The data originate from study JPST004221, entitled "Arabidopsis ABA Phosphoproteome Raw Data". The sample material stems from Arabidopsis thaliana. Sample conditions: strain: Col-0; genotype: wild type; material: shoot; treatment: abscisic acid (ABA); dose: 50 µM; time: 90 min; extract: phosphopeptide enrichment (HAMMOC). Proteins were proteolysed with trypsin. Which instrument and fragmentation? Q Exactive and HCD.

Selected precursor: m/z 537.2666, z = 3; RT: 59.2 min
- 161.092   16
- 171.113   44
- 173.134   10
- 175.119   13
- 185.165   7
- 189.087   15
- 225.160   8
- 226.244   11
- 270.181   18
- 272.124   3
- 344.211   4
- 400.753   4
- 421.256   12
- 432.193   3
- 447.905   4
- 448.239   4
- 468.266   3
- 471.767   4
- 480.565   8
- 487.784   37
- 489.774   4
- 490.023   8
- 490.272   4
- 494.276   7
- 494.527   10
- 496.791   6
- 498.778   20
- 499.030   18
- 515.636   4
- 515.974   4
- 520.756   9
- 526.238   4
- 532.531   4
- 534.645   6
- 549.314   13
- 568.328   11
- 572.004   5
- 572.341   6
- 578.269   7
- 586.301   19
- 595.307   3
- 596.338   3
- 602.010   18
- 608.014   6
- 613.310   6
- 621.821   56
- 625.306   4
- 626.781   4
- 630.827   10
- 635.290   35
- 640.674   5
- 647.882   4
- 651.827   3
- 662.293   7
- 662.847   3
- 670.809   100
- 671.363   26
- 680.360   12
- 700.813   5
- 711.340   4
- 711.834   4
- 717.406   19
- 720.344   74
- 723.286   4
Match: GLVANDRS[+79.9663]PAQFVR
Posterior probability: 0.99
Modifications: phosphorylation on S8
Theoretical neutral mass: 1608.7774 Da
Precursor error: +0.4 ppm
Matched intensity: 55%
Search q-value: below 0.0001
Labelled peaks: 171.113: b2 | 175.119: y1 | 270.181: b3 | 421.256: y3 | 471.767: y8-H3PO4++ | 480.565: y12+++ | 520.756: y8++ | 549.314: y4 | 578.269: y9++ | 586.301: y10-H3PO4++ | 621.821: y11-H3PO4++ | 626.781: y10-NH3++ | 635.290: y10++ | 662.293: y11-NH3++ | 670.809: y11++ | 711.340: y12-H2O++ | 711.834: y12-NH3++ | 717.406: y6 | 720.344: y12++